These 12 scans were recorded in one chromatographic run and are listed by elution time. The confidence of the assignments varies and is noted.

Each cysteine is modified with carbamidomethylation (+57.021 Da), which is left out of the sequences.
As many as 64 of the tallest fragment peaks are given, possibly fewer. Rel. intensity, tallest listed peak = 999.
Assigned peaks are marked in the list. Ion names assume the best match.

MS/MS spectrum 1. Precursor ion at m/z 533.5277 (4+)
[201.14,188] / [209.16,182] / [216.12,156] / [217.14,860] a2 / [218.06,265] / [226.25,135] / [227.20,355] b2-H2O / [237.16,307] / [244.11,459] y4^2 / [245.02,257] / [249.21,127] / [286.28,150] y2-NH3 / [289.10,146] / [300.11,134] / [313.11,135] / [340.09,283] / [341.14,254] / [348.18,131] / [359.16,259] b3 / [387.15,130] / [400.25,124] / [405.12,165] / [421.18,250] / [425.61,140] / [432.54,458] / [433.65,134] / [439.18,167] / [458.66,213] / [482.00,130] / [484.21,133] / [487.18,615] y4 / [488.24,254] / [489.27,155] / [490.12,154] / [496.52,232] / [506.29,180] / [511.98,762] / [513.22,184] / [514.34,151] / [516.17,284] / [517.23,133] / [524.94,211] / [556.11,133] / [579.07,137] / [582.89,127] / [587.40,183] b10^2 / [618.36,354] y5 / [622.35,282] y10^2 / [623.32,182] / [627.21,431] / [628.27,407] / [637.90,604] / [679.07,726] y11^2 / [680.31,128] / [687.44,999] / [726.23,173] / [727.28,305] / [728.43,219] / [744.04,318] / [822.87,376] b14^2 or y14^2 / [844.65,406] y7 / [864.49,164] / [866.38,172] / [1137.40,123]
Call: MINESTVLSK[Butyryl]NPEMPSRK, fairly confident
Modifications: butyrylation on K10
Molecular formula: C90H155N25O30S2
Taxon: Bacillus subtilis
Residues the ladder does not order: M1-N3, E4-V7, S9-K10, P12-E13, P15-K18

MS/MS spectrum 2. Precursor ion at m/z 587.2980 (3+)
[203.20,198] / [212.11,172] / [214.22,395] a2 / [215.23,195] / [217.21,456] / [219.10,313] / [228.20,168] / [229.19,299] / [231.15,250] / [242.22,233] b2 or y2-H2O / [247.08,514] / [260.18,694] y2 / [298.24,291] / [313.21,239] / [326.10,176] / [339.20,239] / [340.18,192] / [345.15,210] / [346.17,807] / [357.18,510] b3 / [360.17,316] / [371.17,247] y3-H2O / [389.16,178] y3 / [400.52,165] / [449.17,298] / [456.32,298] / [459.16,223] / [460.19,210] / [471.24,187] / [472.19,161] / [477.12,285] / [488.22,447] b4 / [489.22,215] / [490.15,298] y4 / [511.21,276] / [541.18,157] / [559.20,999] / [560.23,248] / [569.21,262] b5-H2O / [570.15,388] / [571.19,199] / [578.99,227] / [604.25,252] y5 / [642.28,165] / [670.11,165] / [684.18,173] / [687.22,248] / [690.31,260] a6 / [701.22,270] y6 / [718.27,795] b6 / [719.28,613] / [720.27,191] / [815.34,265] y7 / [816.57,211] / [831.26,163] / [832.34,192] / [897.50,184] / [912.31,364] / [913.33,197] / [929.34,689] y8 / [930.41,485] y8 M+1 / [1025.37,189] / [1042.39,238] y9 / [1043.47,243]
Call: KIDMVMINNN[Ammonia-loss]NTELK, tentative / KIDMVMIN[Ammonia-loss]NNNTELK, doubtful / KIDMVMINN[Ammonia-loss]NNTELK, doubtful
Too few site-determining ions to place the modification firmly.

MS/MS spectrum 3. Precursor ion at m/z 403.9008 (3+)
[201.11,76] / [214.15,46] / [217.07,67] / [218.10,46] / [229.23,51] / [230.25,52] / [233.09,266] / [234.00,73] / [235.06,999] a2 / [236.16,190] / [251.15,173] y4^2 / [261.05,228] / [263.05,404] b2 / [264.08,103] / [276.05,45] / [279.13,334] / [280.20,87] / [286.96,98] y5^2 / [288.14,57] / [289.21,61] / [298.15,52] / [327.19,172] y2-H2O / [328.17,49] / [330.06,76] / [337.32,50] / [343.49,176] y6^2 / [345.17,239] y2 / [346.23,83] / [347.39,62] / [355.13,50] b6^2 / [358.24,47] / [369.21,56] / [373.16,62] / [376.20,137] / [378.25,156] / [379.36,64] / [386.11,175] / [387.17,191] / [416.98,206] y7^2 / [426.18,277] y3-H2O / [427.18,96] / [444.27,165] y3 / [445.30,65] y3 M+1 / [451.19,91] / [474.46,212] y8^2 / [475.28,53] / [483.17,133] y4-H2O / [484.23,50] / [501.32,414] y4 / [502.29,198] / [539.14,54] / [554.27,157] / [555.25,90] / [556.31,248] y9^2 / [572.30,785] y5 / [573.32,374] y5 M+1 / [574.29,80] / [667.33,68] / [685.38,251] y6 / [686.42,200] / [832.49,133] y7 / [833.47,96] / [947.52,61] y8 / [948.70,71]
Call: VYDFLAGVK[Butyryl]K, fairly confident / VYDFLAGVKK[Butyryl], doubtful
Too few site-determining ions to place the modification firmly.
Modifications: butyrylation on K9
Molecular formula: C59H92N12O15
Taxon: Bacillus subtilis
Residues the ladder does not order: K9-K10

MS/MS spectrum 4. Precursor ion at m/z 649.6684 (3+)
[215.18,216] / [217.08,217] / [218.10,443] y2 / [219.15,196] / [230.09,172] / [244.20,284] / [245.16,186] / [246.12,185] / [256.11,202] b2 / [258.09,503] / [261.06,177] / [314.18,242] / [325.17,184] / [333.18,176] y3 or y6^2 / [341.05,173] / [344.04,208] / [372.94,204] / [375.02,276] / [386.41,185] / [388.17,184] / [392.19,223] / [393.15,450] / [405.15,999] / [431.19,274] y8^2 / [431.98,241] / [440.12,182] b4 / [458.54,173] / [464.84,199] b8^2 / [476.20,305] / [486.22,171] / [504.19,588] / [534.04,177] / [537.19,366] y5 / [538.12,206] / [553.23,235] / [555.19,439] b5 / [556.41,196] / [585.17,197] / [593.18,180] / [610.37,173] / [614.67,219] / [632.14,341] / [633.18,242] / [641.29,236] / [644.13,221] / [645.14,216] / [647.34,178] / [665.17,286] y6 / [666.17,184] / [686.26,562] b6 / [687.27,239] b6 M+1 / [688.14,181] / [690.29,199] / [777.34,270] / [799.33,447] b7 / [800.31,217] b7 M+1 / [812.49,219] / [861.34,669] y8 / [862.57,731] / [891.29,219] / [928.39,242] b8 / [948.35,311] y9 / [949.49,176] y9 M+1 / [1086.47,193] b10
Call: GK[Butyryl]ALDMLEASPVQGFDAK, leaning

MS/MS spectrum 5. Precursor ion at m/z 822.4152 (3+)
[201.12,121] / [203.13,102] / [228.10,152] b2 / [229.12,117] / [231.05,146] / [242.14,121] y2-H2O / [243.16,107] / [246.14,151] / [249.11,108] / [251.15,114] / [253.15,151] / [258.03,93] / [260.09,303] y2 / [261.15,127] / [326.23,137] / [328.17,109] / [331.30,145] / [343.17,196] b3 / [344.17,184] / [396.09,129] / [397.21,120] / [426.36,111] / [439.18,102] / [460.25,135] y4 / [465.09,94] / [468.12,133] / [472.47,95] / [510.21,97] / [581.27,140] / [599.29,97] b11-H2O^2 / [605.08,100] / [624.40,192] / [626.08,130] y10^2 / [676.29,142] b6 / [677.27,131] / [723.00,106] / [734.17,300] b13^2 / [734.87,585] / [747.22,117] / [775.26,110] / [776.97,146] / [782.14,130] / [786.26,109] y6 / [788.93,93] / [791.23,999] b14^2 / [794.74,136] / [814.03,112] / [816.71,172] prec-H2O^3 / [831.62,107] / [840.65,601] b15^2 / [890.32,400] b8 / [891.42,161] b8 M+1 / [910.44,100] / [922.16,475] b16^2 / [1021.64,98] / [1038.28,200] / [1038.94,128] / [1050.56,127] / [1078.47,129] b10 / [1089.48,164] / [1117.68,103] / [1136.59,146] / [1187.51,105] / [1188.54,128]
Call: ARDGLYVN[Deamidated]GMHHDLVYYSLLK, fairly confident
Modifications: deamidation on N8
Molecular formula: C112H169N29O32S
Taxon: Bacillus subtilis
Residues the ladder does not order: A1-R2, G4-Y6, V7-N8, G9-M10, H12-D13, S18-L19, L20-K21

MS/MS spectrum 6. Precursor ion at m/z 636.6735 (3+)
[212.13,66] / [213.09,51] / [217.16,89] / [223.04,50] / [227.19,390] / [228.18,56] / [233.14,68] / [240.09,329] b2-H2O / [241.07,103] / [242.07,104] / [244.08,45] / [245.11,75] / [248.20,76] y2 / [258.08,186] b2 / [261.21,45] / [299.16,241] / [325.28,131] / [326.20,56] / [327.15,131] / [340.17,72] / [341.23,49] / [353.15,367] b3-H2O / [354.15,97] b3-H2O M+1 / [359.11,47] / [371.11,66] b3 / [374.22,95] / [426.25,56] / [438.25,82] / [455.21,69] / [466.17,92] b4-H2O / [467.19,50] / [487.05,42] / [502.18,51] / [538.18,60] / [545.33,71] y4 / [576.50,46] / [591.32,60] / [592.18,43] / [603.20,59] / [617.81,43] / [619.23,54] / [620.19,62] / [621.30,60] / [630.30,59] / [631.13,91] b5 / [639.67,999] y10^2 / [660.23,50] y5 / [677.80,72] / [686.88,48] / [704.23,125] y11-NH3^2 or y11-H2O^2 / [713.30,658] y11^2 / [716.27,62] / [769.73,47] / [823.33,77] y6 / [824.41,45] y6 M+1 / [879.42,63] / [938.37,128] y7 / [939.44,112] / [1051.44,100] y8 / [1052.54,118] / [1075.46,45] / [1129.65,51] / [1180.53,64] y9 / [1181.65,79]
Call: EQLIFPEIDYDK[Butyryl]VTK, leaning

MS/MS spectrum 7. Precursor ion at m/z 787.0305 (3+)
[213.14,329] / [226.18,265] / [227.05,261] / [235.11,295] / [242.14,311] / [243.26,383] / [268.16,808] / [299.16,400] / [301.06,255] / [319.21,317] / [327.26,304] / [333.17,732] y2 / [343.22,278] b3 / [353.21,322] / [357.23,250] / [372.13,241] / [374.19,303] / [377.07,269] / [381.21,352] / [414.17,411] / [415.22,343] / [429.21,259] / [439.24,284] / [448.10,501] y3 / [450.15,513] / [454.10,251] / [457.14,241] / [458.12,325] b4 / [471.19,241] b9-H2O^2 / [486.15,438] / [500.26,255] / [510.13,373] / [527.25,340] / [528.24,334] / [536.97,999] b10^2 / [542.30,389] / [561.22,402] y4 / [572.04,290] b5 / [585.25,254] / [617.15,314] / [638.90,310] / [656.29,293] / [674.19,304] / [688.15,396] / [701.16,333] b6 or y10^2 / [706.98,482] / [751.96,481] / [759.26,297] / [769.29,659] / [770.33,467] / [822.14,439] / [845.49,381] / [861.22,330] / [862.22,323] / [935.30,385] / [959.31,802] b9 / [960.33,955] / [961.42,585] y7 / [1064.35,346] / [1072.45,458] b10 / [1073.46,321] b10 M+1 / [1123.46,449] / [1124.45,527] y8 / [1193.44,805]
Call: REGDNESGNLYYVN[Deamidated]WLDWK, tentative / REGDNESGNLYYVNWLDWK as its M+1 isotope, doubtful
A deamidated peptide is hard to tell from a heavier isotope of the unmodified one.
Taxon: Bacillus subtilis

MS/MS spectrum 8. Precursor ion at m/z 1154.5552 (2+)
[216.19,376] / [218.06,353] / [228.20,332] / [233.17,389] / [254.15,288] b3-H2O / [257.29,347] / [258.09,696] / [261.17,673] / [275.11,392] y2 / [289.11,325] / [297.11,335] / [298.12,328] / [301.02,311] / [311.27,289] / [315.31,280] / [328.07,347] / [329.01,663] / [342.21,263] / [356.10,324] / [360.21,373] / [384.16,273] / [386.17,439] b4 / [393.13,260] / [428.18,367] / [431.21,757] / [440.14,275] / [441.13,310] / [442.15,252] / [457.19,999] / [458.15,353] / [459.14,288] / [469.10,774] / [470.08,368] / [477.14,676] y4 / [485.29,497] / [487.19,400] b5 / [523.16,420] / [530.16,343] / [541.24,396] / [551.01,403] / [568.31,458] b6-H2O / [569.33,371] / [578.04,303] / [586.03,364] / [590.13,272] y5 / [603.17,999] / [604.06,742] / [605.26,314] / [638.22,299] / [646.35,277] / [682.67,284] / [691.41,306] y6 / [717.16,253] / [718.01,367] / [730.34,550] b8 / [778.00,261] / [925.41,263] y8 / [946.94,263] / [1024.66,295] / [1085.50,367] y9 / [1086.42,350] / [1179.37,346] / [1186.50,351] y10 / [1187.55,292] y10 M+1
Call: GTLNTVSGPFFTCFSTISDQK as its M+1 isotope, confident
Modifications: only the fixed ones
Molecular formula: C102H155N25O34S
Taxon: Bacillus subtilis
Residues the ladder does not order: G1-N4, V6-G8, P9-F11, F14-S15, S18-D19, Q20-K21

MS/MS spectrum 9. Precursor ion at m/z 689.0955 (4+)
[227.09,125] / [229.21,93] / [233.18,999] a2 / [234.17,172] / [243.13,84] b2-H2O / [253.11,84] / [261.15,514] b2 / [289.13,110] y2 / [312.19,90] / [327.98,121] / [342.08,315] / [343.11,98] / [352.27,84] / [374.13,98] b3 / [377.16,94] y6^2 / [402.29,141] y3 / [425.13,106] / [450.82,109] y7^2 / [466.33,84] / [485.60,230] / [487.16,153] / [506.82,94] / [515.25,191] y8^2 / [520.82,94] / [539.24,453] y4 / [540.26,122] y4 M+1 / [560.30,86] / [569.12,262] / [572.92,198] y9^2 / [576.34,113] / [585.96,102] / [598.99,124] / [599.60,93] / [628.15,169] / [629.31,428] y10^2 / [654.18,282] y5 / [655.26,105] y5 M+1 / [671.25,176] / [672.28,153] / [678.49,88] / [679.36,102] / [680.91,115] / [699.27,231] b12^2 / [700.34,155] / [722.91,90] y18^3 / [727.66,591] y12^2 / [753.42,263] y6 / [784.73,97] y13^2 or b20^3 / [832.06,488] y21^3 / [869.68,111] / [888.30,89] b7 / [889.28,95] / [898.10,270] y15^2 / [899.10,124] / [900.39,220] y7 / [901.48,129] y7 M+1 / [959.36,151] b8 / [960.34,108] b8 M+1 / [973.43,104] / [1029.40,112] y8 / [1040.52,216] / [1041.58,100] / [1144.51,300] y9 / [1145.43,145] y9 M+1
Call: FLLVDHYAPEDPVLDEFVN[Deamidated]HLNR, fairly confident / FLLVDHYAPEDPVLDEFVNHLN[Deamidated]R, doubtful
Too few site-determining ions to place the modification firmly.
Modifications: deamidation on N19
Molecular formula: C127H185N31O38
Taxon: Bacillus subtilis
Residues the ladder does not order: F1-L2, V4-D5, H6-Y7, P9-D11, N22-R23

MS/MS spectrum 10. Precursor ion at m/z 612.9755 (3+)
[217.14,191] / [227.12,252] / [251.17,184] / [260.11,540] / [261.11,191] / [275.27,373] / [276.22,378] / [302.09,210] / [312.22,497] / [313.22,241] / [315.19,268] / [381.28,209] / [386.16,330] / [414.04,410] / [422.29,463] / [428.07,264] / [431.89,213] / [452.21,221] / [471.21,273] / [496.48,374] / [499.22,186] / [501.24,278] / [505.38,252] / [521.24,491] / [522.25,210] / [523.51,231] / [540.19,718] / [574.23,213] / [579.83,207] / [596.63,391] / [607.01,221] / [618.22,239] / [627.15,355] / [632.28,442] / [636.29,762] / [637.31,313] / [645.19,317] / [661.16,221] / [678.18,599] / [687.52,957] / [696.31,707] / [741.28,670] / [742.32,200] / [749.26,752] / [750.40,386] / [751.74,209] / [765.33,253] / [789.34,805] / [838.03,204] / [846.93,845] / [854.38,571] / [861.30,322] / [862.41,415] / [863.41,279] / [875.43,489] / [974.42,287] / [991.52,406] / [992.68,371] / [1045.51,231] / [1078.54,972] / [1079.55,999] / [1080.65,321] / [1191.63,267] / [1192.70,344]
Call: no peptide assigned

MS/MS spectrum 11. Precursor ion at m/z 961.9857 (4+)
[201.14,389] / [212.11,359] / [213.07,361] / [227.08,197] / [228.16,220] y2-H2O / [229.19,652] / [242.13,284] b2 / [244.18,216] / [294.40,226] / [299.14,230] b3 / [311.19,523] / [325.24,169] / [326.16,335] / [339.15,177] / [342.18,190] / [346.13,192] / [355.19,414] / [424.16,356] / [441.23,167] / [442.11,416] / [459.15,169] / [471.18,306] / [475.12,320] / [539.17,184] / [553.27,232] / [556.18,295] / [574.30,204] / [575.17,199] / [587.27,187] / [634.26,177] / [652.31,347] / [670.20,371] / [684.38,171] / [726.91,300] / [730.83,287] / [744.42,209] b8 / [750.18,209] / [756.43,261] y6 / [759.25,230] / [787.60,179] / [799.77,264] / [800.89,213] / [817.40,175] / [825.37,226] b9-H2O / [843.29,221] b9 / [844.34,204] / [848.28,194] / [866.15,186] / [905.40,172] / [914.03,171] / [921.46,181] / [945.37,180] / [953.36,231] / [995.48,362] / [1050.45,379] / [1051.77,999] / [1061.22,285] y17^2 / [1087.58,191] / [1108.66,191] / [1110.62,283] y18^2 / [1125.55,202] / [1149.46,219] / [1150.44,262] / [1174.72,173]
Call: IQGIGAGFVPDILNTEVYDEIFPVKN[Deamidated]EEAFEYAR, doubtful / IQGIGAGFVPDILNTEVYDEIFPVKNEEAFEYAR as its M+1 isotope, doubtful / IQGIGAGFVPDILNTEVYDEIFPVKNEEAFEYAR[Deamidated], doubtful

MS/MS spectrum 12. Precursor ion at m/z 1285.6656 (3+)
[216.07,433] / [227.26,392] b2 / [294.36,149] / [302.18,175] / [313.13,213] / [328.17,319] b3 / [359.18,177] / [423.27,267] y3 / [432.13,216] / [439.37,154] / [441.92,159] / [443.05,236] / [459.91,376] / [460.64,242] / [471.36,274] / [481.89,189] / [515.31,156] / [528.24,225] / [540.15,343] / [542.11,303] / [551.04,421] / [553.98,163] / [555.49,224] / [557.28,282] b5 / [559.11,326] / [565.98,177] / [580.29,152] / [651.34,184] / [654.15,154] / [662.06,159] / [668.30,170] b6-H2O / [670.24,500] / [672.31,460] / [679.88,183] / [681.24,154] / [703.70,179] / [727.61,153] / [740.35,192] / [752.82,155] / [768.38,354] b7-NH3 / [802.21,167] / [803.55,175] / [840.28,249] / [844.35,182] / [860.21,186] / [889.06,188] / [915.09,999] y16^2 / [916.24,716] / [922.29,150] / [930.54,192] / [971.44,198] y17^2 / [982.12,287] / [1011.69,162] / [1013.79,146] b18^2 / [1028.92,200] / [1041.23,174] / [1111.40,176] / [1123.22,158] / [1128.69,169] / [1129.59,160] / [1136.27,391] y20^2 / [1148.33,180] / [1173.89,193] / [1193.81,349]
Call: LITNDEVEDILNTLTEVLPTGKFTSGPYLEQFEK as its M+1 isotope, fairly confident
Modifications: none
Molecular formula: C174H273N39O59
Taxon: Bacillus subtilis
Residues the ladder does not order: N4-D5, E6-L14, T15-V17, P19-Q31, F32-K34

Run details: The sample was taken from Bacillus subtilis subsp. subtilis NCIB 3610 = ATCC 6051 = DSM 10. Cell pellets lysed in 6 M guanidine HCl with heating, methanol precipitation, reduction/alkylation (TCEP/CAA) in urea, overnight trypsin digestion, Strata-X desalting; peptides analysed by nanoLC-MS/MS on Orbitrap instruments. Experimental condition: strain: NCIB 3610; material: pellicle biofilm cells; time: 28 h. Enzymatic digestion was performed using trypsin. Fragmentation: HCD. The fragment scans are low resolution (about ±0.5 m/z).